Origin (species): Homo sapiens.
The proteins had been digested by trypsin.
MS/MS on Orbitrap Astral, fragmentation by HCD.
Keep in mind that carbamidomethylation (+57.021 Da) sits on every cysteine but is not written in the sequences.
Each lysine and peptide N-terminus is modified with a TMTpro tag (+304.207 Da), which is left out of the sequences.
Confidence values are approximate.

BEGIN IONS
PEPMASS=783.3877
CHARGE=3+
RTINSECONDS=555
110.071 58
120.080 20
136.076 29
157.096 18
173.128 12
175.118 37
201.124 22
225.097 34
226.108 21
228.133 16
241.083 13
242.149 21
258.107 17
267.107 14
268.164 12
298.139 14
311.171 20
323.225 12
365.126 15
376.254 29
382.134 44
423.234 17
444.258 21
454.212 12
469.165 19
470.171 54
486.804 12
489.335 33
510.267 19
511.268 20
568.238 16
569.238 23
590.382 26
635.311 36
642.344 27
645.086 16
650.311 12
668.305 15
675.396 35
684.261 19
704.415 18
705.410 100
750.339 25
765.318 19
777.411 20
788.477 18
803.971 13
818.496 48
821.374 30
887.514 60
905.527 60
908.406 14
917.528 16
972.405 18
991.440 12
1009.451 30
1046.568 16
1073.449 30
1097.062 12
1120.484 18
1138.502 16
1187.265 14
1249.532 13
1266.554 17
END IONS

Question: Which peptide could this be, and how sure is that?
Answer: AITDLSLQETSADEM[+15.9949]TFR 0.99

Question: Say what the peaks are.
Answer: 120.080: imm. F, 175.118: y1, 376.254: b1, 423.234: y3, 489.335: b2, 590.382: b3, 635.311: y5-64, 705.410: b4, 750.339: y6-64, 818.496: b5, 821.374: y7-64, 887.514: b6-18, 905.527: b6, 908.406: y8-64, 972.405: y8, 1009.451: y9-64, 1073.449: y9, 1138.502: y10-64, 1266.554: y11-64

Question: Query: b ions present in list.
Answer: b1, b2, b3, b4, b5 and b6.